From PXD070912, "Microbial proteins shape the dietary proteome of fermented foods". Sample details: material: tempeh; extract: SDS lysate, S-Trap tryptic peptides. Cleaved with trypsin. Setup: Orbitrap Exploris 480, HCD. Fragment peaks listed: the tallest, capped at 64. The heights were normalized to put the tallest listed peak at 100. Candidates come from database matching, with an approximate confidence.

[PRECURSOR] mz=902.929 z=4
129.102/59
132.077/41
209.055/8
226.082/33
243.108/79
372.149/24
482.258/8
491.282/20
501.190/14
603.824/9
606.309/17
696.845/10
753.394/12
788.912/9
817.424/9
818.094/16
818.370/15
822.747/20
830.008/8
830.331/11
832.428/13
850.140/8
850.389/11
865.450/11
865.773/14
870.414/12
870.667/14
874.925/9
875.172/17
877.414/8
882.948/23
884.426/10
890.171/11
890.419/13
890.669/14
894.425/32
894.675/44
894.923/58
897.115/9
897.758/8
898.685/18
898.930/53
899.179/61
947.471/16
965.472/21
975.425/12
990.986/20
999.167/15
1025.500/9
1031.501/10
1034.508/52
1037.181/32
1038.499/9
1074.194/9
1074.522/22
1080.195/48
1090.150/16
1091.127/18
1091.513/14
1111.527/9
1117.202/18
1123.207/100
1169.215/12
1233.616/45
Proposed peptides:
1) NQEENTGNEKPSTISSETSALADKDASAKNSVASK	low, 60%
Measured neutral mass: 3607.687 Da
Peak labels: 129.102 -> y1-H2O+, 226.082 -> b2-NH3+, 243.108 -> b2+, 372.149 -> b3+, 491.282 -> y5+, 501.190 -> b4+, 850.389 -> b16-NH3++, 898.685 -> prec-NH3++++, 898.930 -> prec-NH3++++ iso1, 899.179 -> prec-NH3++++ iso2, 1025.500 -> y21-NH3++